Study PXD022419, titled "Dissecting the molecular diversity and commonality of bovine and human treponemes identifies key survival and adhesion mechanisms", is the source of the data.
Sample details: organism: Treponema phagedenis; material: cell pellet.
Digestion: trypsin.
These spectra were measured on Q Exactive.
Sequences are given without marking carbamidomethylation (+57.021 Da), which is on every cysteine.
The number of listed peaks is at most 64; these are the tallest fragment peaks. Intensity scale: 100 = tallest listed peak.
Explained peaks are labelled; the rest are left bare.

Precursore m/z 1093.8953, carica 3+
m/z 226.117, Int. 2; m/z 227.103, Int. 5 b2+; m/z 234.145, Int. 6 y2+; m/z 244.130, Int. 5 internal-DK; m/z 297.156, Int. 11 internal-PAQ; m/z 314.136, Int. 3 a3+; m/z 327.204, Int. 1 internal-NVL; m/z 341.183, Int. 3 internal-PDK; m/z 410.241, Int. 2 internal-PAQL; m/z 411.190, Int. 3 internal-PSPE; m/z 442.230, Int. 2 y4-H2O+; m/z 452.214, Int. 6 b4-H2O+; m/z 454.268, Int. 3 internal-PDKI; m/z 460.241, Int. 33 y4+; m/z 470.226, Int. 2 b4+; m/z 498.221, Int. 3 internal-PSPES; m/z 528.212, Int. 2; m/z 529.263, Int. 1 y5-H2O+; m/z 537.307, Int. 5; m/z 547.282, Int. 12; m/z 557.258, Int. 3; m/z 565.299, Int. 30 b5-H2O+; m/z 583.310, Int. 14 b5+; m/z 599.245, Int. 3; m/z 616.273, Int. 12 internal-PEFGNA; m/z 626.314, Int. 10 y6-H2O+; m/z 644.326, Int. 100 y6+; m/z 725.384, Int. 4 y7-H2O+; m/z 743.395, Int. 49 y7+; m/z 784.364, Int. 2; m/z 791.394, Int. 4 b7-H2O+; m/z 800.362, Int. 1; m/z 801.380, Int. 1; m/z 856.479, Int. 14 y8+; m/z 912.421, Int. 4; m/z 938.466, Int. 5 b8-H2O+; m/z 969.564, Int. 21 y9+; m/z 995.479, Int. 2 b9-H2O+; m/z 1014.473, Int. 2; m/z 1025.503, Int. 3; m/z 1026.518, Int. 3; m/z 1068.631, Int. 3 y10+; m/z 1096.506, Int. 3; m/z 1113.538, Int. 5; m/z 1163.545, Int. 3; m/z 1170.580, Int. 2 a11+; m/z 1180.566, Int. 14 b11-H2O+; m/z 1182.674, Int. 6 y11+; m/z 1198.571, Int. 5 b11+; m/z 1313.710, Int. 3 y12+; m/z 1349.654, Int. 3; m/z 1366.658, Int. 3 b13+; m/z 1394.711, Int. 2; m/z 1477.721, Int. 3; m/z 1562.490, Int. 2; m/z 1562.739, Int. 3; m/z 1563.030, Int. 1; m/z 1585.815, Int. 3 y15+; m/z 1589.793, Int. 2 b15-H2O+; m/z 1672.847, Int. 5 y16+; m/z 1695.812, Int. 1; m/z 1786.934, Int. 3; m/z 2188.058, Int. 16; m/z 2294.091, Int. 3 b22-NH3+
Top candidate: EPDKIPEFGNAPAQLSGNTMNVLIVPSPESK 99%
Molecular formula: C144H231N37O48S
Calculated mass: 3278.6493 Da
Precursor error: +4.5 ppm
Bond coverage: 16 of 30
Protein match: Sporulation and cell division repeat protein (TPHV1_80063, A0A0B7H241)
Precursor neutral mass: 3278.664 Da
Order not shown by the fragments: E1-P2, D3-K4, P6-A11, P12-A13, Q14-L15, G17-T19, P26-S27, P28-E29, S30-K31